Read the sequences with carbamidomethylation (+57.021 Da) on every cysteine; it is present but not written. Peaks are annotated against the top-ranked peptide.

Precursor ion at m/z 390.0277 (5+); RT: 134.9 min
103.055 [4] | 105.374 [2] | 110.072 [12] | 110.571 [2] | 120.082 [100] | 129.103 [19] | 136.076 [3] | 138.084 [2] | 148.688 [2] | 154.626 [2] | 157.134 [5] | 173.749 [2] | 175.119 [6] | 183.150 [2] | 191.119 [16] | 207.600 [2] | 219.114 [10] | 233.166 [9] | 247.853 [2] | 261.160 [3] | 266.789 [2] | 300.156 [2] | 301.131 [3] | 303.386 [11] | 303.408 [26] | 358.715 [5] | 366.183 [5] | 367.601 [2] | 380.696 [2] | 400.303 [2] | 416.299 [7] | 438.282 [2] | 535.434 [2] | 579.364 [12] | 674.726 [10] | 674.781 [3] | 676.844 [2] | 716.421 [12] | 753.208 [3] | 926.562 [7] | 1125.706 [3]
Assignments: 175.119: y1 +R, 416.299: y3 +LK, 579.364: y4 +Y, 716.421: y5 +H, 358.715: y5^2, 926.562: y7 +PL, 219.114: b2 +FA, 366.183: b3 +F, 191.119: a2, 233.166: internal-FL-28, 261.160: internal-FL, 300.156: internal-LDA, 301.131: internal-HY, 110.072: imm H, 120.082: imm F, 136.076: imm Y
Assignment: FAFLDALKNPLHYLKR (good, 90%)
Modified residues: none; Formula: C94H144N24O21; Theoretical neutral mass: 1945.0938 Da; Intensity explained: 64%; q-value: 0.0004; From protein: ATPase family AAA domain-containing protein 3A homolog (bor, Q9VEX6); Residues: 297-312; Species: Drosophila melanogaster

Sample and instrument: Species of origin: Drosophila melanogaster. Peptides were generated by digestion with trypsin. Acquired with HCD fragmentation.